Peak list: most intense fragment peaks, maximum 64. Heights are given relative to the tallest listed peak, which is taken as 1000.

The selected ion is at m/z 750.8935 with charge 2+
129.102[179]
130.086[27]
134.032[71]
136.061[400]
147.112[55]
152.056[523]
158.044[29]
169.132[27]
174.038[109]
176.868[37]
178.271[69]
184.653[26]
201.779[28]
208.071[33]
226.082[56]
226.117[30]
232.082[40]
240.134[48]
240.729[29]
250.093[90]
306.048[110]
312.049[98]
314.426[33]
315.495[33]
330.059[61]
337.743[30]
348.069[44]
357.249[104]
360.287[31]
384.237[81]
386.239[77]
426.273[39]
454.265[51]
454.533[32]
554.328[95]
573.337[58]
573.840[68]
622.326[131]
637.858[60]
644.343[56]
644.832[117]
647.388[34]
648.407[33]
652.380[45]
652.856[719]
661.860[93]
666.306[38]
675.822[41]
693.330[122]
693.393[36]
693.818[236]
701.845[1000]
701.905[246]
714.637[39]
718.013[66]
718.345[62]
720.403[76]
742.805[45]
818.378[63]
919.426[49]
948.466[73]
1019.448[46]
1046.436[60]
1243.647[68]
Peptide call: KEPVKTPS(+79.97)PAPAAK, 0.75; KEPVKT(+79.97)PSPAPAAK, 0.25
Neutral mass: 1499.772 Da
Fragment ions (first sequence):
129.102  y1-H2O
130.086  y1-NH3
147.112  y1
240.134  b2-H2O
386.239  y4
426.273  a4
454.265  b4
554.328  y6
573.337  y12-H3PO4++
573.840  y12-H3PO4++ iso1
622.326  y12++
637.858  y13-H3PO4++
701.905  prec-H3PO4++
720.403  y8-H3PO4
818.378  y8
919.426  y9
1243.647  y12

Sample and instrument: Species in the dataset: Saccharomyces cerevisiae and Homo sapiens. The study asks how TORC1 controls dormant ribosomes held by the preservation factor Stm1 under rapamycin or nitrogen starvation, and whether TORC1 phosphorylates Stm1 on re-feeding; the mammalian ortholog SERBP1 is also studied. Mass spectrometer used: Orbitrap Fusion Lumos.